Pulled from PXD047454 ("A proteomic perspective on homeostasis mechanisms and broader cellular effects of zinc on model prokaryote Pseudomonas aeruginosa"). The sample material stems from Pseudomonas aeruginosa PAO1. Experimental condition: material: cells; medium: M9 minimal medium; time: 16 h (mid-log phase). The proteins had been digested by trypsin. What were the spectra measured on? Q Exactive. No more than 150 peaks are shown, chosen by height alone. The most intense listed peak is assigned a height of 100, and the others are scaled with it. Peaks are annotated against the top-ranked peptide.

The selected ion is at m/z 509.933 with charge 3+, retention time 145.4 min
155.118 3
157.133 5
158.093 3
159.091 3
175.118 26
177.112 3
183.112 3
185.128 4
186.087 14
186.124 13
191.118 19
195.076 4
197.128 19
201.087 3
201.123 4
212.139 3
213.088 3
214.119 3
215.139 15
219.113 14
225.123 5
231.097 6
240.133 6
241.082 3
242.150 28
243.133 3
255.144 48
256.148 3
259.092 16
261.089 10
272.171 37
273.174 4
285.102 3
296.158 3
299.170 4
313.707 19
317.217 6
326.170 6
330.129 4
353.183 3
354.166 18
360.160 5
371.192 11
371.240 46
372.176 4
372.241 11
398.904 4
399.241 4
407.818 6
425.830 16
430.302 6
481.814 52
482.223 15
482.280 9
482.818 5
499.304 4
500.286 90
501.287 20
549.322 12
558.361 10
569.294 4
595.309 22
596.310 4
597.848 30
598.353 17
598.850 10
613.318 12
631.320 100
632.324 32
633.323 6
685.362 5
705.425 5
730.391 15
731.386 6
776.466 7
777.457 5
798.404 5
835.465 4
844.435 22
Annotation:
y1	175.118
y2	272.171
y3	371.240
y3++	186.124
y4	500.286
y5	631.320
y6	730.391
y7	844.435
b2	259.092
b3	372.176
b5	613.318
b7	798.404
y1-NH3	158.093
y2-NH3	255.144
b2-H2O	241.082
b3-H2O	354.166
b4-H2O	482.223
b5-H2O	595.309
a2	231.097
LA-CO internal	157.133
LA internal	185.128
AN internal	186.087
VP internal	197.128
NV internal	214.119
EL-CO internal	215.139
EL-H2O internal	225.123
LQ internal	242.150
EL internal	243.133
ME internal	261.089
LAN internal	299.170
EVP internal	326.170
ELQ-H2O internal	353.183
VME internal	360.160
ELQ internal	371.192
y2-NH3 isotope	256.148
y2 isotope	273.174
y3 isotope	372.241
y4 isotope	501.287
b5-H2O isotope	596.310
y5 isotope	632.324
y5 2nd isotope	633.323
Putative peptide: EELQLANVMEVPR 99%
Mods: none
Matched intensity: 69%
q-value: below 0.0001
From protein: Large ribosomal subunit protein uL5 (rplE, Q9HWE7)
Location: 18-30
Protein's organism: Pseudomonas aeruginosa
Precursor neutral mass: 1526.777 Da